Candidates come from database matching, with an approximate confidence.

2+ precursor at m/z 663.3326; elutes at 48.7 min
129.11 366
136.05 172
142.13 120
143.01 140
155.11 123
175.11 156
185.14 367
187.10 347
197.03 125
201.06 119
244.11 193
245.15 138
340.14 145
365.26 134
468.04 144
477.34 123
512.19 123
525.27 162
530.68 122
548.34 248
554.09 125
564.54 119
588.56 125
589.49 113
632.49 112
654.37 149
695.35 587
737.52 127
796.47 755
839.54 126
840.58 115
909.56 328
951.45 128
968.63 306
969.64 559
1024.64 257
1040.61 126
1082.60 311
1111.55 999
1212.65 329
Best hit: LTSDLTFAYER(+10.01)
Probability correct: 99%
Close rivals: n/a
Mods: a heavy SILAC label on R11; Formula: C53[13C]6H90N10[15N]4O20; Calculated monoisotopic mass: 1324.6539 Da; Precursor error: -2.4 ppm; Explained intensity: 50%; Bonds covered: 9 of 10; Protein's organism: Homo sapiens; Neutral mass: 1324.651 Da
Peaks accounted for:
Y immonium: 136.05
y1: 185.14
a2: 187.10
y3: 477.34
y4: 548.34
prec-H2O++: 654.37
y5: 695.35
y6: 796.47
y7: 909.56
y8: 1024.64
y9: 1111.55
y10: 1212.65

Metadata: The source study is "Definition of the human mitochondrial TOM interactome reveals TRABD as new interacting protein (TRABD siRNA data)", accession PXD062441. Sample source (organism): Homo sapiens. Sample details: strain: HEK293 Flp-In T-REx; material: whole cell lysate; medium: SILAC DMEM high glucose with 10% dialyzed FBS; time: 72 h after siRNA transfection; silac mix: TRABD siRNA versus non-targeting siRNA. Peptides were generated by digestion with trypsin. Recorded with HCD fragmentation (instrument: Orbitrap Ascend). The fragment scans are low resolution (about ±0.5 m/z).